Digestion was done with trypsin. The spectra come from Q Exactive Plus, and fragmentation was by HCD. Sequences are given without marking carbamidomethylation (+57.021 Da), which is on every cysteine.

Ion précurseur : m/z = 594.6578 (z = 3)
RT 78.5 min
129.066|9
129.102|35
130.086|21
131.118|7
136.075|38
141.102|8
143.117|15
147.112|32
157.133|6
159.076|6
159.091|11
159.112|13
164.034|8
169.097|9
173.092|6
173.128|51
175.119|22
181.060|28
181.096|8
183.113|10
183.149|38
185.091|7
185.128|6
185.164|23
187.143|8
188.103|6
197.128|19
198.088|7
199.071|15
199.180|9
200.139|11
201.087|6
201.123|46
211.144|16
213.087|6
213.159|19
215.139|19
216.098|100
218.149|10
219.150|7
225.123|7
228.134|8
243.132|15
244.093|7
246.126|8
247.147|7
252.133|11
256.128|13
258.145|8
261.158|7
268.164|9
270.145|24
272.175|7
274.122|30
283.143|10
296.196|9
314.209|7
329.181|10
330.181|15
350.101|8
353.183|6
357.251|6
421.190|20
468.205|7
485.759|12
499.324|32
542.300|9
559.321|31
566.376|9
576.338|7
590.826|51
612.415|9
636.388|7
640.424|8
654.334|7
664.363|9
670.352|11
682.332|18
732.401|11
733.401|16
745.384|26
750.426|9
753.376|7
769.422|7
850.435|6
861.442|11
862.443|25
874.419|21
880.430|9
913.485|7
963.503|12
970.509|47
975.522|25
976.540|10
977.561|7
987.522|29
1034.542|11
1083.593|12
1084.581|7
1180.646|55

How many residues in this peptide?
17 residues long.

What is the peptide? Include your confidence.
SQISSVPIGYNHPALAK, 0.99

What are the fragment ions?
y1-H2O = 129.10; y1-NH3 = 130.09; immonium Y = 136.08; y1 = 147.11; a2 = 188.10; b2-H2O = 198.09; b2-NH3 = 199.07; y2-H2O = 200.14; y2-NH3 = 201.12; b2 = 216.10; y2 = 218.15; internal-PIG = 268.16; y3-NH3 = 314.21; b3 = 329.18; y9++ = 485.76; y5 = 499.32; y10++ = 542.30; y11++ = 590.83; y6 = 636.39; internal-PIGYNH = 682.33; y7-NH3 = 733.40; y7 = 750.43; y8 = 913.49; y9 = 970.51; y10 = 1083.59; y11 = 1180.65

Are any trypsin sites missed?
No missed sites.

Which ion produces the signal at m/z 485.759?
Assignment for m/z 485.759: y9++, i.e. the last 9 residues (GYNHPALAK), charge 2+.